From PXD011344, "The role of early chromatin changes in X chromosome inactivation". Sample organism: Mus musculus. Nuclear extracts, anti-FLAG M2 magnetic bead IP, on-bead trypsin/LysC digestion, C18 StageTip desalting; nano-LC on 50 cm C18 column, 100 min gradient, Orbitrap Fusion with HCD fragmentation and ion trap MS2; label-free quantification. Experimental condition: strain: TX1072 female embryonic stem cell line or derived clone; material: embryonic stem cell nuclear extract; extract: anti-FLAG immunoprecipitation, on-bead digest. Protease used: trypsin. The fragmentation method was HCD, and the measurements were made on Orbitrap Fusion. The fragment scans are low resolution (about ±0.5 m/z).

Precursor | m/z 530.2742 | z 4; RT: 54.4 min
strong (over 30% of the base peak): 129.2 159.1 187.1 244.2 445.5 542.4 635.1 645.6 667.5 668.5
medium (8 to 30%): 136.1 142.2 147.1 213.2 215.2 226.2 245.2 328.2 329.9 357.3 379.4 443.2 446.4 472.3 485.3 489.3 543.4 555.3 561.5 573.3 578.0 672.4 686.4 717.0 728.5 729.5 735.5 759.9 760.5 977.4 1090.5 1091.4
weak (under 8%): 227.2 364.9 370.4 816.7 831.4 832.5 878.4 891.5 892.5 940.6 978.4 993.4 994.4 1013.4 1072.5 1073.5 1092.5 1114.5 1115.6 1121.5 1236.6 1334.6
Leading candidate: LTDDKLVPDDDYWGKIPK (0.99)
Elemental formula: C97H148N22O31; Precursor mass error: -0.2 ppm; Explained intensity: 55%; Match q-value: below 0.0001; From protein: Supervillin (Svil, Q8K4L3); Taxon: Mus musculus
Marked peaks: y1-H2O (129.2), Imm-Y (136.1), y1 (147.1), Imm-W (159.1), a2 (187.1), b2 (215.2), y2-H2O (226.2), y2 (244.2), y3 (357.3), y6^2+ (364.9), y11^3+ (445.5), y4 (485.3), y5 (542.4), b5-H2O (555.3), y9^2+ (561.5), b5 (573.3), y11^2+ (667.5), b6 (686.4), y12^2+ (717.0), y6 (728.5), y6 13C (729.5), y7 (891.5), y7 13C (892.5), y9 (1121.5), y10 (1236.6)